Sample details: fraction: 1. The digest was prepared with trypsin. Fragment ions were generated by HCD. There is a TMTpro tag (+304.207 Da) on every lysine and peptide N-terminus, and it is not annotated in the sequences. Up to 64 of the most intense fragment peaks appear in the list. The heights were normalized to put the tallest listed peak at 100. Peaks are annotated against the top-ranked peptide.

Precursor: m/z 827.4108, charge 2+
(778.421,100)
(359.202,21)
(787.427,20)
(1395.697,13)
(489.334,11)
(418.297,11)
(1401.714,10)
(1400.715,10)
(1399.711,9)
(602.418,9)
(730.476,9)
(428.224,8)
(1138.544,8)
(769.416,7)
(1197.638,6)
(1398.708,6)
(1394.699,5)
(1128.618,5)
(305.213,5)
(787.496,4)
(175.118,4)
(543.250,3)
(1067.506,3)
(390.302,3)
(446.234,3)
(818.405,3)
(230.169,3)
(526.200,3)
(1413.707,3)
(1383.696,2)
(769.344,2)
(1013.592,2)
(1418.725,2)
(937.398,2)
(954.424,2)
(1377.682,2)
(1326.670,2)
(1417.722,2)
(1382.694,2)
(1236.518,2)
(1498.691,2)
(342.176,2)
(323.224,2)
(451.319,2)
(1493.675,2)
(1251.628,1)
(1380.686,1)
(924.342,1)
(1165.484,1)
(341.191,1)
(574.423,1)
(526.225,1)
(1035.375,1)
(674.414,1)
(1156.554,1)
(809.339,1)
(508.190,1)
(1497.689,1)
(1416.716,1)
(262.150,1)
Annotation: 175.118 y1 +R, 262.150 y2 +S, 359.202 y3 +P, 526.200 y4 +S(ph), 924.342 y8, 1165.484 y10 +IQ, 1236.518 y11 +A, 418.297 b1 +L, 489.334 b2 +A, 602.418 b3 +I, 730.476 b4 +Q, 787.496 b5 +G, 1013.592 b7 +PE, 1128.618 b8 +D, 341.191 y3-H2O, 342.176 y3-NH3, 428.224 y4-H3PO4, 508.190 y4-H2O, 543.250 y5-H3PO4, 769.344 y7-H3PO4, 954.424 y9-H3PO4, 1035.375 y9-NH3, 1067.506 y10-H3PO4, 1138.544 y11-H3PO4, 1197.638 b9-H3PO4, 390.302 a1, 574.423 a3, 778.421 precursor-H3PO4^2, 818.405 precursor-H2O^2, 305.213 cleaved tag
Putative peptide: LAIQGPEDS(ph)PSR
Chance of being right: 99%
Mass error: -1.5 ppm | Share of listed intensity explained: 66%